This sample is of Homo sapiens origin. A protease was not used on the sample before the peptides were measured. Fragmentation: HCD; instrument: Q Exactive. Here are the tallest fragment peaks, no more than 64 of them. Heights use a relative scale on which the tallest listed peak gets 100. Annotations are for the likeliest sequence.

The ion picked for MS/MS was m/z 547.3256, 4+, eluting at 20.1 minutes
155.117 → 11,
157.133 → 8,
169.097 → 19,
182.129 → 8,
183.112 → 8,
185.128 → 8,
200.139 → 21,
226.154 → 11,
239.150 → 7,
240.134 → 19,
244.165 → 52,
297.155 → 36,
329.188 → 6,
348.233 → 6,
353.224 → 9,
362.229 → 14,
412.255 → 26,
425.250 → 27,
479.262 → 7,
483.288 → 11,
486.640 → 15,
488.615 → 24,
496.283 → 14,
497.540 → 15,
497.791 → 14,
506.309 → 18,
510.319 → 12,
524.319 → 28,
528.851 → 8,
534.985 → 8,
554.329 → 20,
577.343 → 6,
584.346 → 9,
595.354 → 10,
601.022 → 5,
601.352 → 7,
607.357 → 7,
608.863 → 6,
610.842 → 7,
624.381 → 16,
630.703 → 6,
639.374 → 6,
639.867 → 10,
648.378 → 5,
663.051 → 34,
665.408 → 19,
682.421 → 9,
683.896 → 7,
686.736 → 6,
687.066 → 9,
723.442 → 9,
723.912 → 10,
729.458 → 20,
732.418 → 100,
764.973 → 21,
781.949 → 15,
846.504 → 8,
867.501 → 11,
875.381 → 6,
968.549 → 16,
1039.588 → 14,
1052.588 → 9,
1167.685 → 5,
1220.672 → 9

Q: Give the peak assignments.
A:
* 244.165 = y2
* 412.255 = y4
* 483.288 = y5
* 554.329 = y6
* 682.421 = y7
* 867.501 = y9
* 968.549 = y10
* 1039.588 = y11
* 1167.685 = y12
* 584.346 = y12++
* 648.378 = y13++
* 683.896 = y14++
* 732.418 = y15++
* 488.615 = y15+++
* 781.949 = y16++
* 630.703 = y19+++
* 663.051 = y20+++
* 497.540 = y20++++
* 686.736 = y21+++
* 200.139 = b2
* 496.283 = b5
* 624.381 = b6
* 723.442 = b7
* 362.229 = b7++
* 226.154 = y2-H2O
* 639.374 = y13-H2O++
* 639.867 = y13-NH3++
* 723.912 = y15-NH3++
* 182.129 = b2-H2O
* 183.112 = b2-NH3
* 479.262 = b5-NH3
* 240.134 = b5-NH3++
* 607.357 = b6-NH3
* 353.224 = b7-H2O++
* 601.352 = b12-NH3++
* 169.097 = internal-AP
* 297.155 = internal-PAQ
* 425.250 = internal-PAQK
* 524.319 = internal-PAQKV
* 497.791 = y20++++ isotope
* 687.066 = y21+++ isotope

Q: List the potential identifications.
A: KAPAQKVPAQKATGQKAAPAPK (99%)